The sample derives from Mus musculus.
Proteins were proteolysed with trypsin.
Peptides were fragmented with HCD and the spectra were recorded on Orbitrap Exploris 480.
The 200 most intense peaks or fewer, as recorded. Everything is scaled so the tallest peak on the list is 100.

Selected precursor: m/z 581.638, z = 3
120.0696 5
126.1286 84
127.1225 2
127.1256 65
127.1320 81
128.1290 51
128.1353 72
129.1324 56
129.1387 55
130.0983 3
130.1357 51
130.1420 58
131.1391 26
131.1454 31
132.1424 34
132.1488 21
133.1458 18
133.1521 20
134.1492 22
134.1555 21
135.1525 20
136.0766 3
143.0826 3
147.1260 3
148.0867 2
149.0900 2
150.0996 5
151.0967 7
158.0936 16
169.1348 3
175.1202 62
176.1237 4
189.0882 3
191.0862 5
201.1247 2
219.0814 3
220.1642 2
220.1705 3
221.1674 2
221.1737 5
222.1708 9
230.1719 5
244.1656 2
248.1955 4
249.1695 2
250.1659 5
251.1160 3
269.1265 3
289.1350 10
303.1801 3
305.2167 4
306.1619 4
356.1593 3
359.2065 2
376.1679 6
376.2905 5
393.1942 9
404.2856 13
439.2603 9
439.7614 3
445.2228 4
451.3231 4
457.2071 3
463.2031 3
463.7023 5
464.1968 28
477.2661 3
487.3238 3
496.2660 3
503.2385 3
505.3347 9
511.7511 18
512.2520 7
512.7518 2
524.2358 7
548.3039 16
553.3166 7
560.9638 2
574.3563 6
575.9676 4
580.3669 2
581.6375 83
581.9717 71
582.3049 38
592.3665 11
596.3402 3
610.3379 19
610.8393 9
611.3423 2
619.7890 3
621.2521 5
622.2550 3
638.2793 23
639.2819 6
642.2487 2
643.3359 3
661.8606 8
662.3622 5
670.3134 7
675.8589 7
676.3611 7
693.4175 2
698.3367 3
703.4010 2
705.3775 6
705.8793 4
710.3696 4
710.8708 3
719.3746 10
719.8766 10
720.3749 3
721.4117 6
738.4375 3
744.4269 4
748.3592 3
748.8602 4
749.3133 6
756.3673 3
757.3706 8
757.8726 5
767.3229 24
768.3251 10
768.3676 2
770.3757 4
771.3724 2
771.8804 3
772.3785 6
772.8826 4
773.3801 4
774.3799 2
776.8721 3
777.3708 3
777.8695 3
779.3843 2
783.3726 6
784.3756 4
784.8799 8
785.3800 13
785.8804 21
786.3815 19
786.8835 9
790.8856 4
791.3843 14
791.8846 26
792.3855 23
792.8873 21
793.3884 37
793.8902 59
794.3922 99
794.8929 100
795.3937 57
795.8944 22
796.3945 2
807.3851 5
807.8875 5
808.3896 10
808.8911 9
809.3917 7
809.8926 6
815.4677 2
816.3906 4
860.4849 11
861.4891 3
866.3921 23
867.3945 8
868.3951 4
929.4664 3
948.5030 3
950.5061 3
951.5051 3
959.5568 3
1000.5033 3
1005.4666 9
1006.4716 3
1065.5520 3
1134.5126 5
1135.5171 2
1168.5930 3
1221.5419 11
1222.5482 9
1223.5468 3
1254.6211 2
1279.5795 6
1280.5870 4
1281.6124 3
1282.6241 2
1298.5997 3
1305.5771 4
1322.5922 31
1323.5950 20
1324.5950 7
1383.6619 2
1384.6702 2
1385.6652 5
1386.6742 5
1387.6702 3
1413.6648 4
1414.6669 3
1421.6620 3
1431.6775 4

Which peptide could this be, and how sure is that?
(tmtpro)-VTSERVENMSMR (confidence 0.99)

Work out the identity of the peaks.
126.1286: reporter
127.1225: reporter
127.1256: reporter
127.1320: reporter
128.1290: reporter
128.1353: reporter
129.1324: reporter
129.1387: reporter
130.1357: reporter
130.1420: reporter
131.1391: reporter
131.1454: reporter
132.1424: reporter
132.1488: reporter
133.1458: reporter
133.1521: reporter
134.1492: reporter
134.1555: reporter
135.1525: reporter
158.0936: y1-17
175.1202: y1
176.1237: y1+i
189.0882: int. TS
191.0862: int. MS-28
219.0814: int. MS
289.1350: y2-17
305.2167: tag ion
306.1619: y2
376.1679: y3-17
376.2905: a1
393.1942: y3
404.2856: b1
439.2603: b5^2
439.7614: b5^2+i
487.3238: b2-18
503.2385: y8-17^2
505.3347: b2
511.7511: y8^2
512.2520: y8^2+i
512.7518: y8^2+2i
524.2358: y4
553.3166: b7^2
574.3563: b3-18
575.9676: parent-17^3
581.6375: parent^3
581.9717: parent^3+i
582.3049: parent^3+2i
592.3665: b3
610.3379: b8^2
610.8393: b8^2+i
611.3423: b8^2+2i
619.7890: y10^2
621.2521: y5-17
622.2550: y5-17+i
638.2793: y5
639.2819: y5+i
670.3134: y11^2
675.8589: b9^2
676.3611: b9^2+i
693.4175: a4
703.4010: b4-18
710.3696: b10-18^2
710.8708: b10-18^2+i
719.3746: b10^2
719.8766: b10^2+i
720.3749: b10^2+2i
721.4117: b4
749.3133: y6-18
767.3229: y6
768.3251: y6+i
860.4849: b5-17
861.4891: b5-17+i
866.3921: y7
867.3945: y7+i
868.3951: y7+2i
959.5568: b6-17
1005.4666: y8-17
1006.4716: y8-17+i
1134.5126: y9-17
1135.5171: y9-17+i
1221.5419: y10-17
1222.5482: y10-17+i
1223.5468: y10-17+2i
1322.5922: y11-17
1323.5950: y11-17+i
1324.5950: y11-17+2i